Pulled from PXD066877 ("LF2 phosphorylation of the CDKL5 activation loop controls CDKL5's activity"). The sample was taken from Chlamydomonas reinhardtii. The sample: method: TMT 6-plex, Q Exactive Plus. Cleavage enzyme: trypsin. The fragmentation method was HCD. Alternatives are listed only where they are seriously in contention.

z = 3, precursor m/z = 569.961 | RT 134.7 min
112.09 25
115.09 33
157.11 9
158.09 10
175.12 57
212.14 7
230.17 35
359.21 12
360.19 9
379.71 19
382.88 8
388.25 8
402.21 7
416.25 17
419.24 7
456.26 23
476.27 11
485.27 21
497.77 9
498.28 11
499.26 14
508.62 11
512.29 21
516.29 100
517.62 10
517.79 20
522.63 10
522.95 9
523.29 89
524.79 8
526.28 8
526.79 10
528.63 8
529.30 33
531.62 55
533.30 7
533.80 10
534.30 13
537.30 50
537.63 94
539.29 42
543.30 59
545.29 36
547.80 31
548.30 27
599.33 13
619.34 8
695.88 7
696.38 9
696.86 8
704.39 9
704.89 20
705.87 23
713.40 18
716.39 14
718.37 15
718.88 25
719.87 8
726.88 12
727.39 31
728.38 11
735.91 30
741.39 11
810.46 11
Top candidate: [TMT6plex]-WEGRPRT[Phospho]PPFR (confidence 99%)
Formula: C72[13C]4H116N22[15N]O20P; Calculated monoisotopic mass: 1706.8609 Da; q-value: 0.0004; Source protein: Uncharacterized protein (CHLRE_14g611100v5, A0A2K3CX87); Residues: 91-101; Organism: Chlamydomonas reinhardtii; Observed mass: 1706.861 Da; Residues the ladder does not order: G3-R4, P5-T7, P9-F10
Peak annotations: 516.29 is y4, 537.63 is precursor-H3PO4 3+ 13C, 175.12 is y1, 537.30 is precursor-H3PO4 3+, 545.29 is b2, 230.17 is intact tag, 547.80 is b7-H3PO4 2+, 112.09 is imm(R-NH3), 379.71 is b4 2+, 416.25 is b1, 499.26 is y4-NH3, 599.33 is y5-H3PO4, 741.39 is b4-NH3, 498.28 is y4-H2O, 158.09 is y1-NH3, 157.11 is y1-H2O, 497.77 is b6-NH3 2+, 388.25 is a1, 402.21 is y3-NH3, 533.30 is y9-H3PO4 2+, 419.24 is y3